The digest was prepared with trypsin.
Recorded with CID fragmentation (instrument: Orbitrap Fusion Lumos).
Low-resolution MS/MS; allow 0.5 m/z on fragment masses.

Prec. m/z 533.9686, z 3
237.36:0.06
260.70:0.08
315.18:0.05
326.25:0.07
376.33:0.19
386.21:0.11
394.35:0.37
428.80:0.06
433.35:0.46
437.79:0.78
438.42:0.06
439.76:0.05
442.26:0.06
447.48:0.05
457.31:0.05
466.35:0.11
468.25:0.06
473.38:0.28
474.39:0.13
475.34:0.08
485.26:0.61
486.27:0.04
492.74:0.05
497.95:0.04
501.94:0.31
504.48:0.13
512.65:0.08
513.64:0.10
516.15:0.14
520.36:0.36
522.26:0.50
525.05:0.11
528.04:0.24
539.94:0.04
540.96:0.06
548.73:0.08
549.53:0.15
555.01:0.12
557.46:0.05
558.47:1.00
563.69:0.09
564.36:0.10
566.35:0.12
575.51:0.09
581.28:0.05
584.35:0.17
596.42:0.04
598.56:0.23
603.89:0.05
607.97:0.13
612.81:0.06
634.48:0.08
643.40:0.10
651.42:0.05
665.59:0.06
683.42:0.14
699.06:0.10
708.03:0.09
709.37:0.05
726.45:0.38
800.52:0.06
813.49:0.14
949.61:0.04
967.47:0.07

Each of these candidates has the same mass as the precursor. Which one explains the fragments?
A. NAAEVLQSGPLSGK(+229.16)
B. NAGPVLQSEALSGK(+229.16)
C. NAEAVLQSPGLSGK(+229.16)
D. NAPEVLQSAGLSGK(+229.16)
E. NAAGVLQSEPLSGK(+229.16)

NAEAVLQSPGLSGK(+229.16), labeled C. The number of matched b and y ions is 16 for A, 8 for B, 18 for C, 6 for D and 8 for E.

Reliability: very strong
Annotated peaks:
* 260.70 = y3^2+
* 315.18 = b3
* 376.33 = y1
* 386.21 = b4
* 394.35 = y6^2+
* 433.35 = y2
* 437.79 = y7^2+
* 457.31 = a5
* 468.25 = b5-NH3
* 485.26 = b5
* 486.27 = b5 isotope
* 501.94 = y8^2+
* 520.36 = y3
* 528.04 = parent-H2O^3+
* 540.96 = b11^2+
* 549.53 = y9-H2O^2+
* 558.47 = y9^2+
* 575.51 = b12-H2O^2+
* 584.35 = b12^2+
* 603.89 = b13-H2O^2+
* 607.97 = y10^2+
* 634.48 = y11-H2O^2+
* 643.40 = y11^2+
* 699.06 = y12-H2O^2+
* 708.03 = y12^2+
* 709.37 = b7-NH3
* 726.45 = b7
* 813.49 = b8
* 967.47 = b10